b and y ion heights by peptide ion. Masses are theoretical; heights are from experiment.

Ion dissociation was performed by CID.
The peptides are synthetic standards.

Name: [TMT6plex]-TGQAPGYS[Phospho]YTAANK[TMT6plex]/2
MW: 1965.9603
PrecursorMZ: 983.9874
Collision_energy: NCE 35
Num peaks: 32
331.218 5 b1
376.276 53 y1
388.239 5 b2
490.319 18 y2
516.298 57 b3
532.255 3 y7++
561.356 15 y3
587.335 100 b4
613.786 4 y8++
632.393 17 y4
642.297 8 y9++
684.388 7 b5
690.824 6 y10++
726.342 10 y11++
733.441 21 y5
741.409 20 b6
790.371 13 y12++
818.882 19 y13++
896.504 67 y6
904.473 54 b7
1063.502 7 y7
1071.471 6 b8
1226.566 6 y8
1234.534 2 b9
1283.587 39 y9
1335.582 3 b10
1380.640 64 y10
1406.619 7 b11
1451.677 4 y11
1477.656 5 b12
1591.699 11 b13
1636.757 7 y13

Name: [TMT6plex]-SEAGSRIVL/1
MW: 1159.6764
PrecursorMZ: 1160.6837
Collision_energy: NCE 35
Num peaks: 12
446.245 12 b2
500.355 2 y4
517.282 9 b3
574.303 9 b4
587.388 2 y5
644.409 5 y6
661.335 9 b5
715.446 100 y7
817.437 62 b6
844.489 7 y8
930.521 24 b7
1029.589 60 b8

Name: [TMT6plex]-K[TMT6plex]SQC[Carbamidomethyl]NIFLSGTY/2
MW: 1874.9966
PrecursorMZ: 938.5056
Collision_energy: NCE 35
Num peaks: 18
540.266 2 y5
587.428 6 b1
595.342 55 b6++
668.876 61 b7++
674.460 2 b2
687.335 3 y6
725.418 100 b8++
768.934 60 b9++
797.445 28 b10++
800.419 1 y7
802.519 4 b3
847.969 53 b11++
914.462 1 y8
962.549 1 b4
1076.592 7 b5
1189.676 17 b6
1336.745 11 b7
1449.829 5 b8